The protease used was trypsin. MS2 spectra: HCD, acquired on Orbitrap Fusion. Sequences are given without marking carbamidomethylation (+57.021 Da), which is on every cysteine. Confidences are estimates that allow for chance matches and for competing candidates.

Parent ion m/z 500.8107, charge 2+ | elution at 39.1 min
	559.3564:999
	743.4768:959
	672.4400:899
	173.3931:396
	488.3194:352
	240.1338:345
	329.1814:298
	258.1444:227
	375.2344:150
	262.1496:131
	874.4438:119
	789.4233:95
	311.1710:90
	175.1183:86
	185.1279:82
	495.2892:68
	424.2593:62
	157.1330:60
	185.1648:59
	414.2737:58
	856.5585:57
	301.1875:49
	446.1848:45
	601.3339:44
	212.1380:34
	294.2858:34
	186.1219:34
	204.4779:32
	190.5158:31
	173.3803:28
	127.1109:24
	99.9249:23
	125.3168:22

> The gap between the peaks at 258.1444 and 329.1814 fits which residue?
gap=71.0370; residue=alanine (A); residue mass=71.0371

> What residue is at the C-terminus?
Arginine, symbol R.

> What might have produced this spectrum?
GSIALALLSR, probability 99%

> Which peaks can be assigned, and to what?
157.13,internal IA-CO
175.12,y1
185.13,internal IA
240.13,b3-H2O
258.14,b3
262.15,y2
301.19,a4
311.17,b4-H2O
329.18,b4
375.23,y3
424.26,b5-H2O
488.32,y4
495.29,b6-H2O
559.36,y5
672.44,y6
743.48,y7
856.56,y8

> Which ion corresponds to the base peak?
m/z 559.3564 is y5: the last 5 residues (ALLSR), charge 1+.

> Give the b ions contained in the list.
b3 and b4.

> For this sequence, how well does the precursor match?
The calculated m/z equals 500.8111; accordingly, the error equals -0.8 ppm.

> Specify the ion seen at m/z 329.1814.
At m/z 329.1814 the ion is b4, which denotes the first 4 residues (GSIA), charge 1+.